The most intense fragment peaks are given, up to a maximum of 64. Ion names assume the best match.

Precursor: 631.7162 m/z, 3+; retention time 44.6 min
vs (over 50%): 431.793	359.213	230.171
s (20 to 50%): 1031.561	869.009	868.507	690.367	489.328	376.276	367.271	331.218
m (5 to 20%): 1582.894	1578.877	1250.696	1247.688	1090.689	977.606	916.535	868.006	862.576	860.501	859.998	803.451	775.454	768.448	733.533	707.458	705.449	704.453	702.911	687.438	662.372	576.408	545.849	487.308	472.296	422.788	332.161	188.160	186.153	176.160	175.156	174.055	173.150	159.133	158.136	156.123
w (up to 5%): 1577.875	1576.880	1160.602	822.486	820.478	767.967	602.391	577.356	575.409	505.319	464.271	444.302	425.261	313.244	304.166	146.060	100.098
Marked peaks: 376.276 y1 +K[+229.1629]; 733.533 y2 +K[+229.1629]; 367.271 y2++; 862.576 y3 +E; 431.793 y3++; 977.606 y4 +D; 1090.689 y5 +I; 545.849 y5++; 602.391 y6++ +I; 767.967 y8++ +LW[+31.9898]; 359.213 b1 +[+229.1629]-E; 472.296 b2 +L; 690.367 b3 +W[+31.9898]; 803.451 b4 +I; 916.535 b5 +I; 1031.561 b6 +D; 1160.602 b7 +E; 422.788 y3-H2O++; 702.911 y7-NH3++; 331.218 a1; 444.302 a2; 662.372 a3; 775.454 a4; 304.166 int. LW[+31.9898]-CO; 332.161 int. LW[+31.9898]; 487.308 int. EK[+229.1629]; 230.171 whole tag
Leading candidate: [+229.1629]-ELW[+31.9898]IIDEK[+229.1629]K[+229.1629]
How sure: 90%
Elemental formula: C79[13C]12H148N15[15N]3O24 | Calculated monoisotopic mass: 1892.1227 Da | Source protein: Electron transfer flavoprotein-ubiquinone oxidoreductase, mitochondrial (Etfdh, Q921G7) | Measured neutral mass: 1892.127 Da | Residues the ladder does not order: none

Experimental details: Derived from Mus musculus. Protease: trypsin. Instrument: Q Exactive; fragmentation: HCD.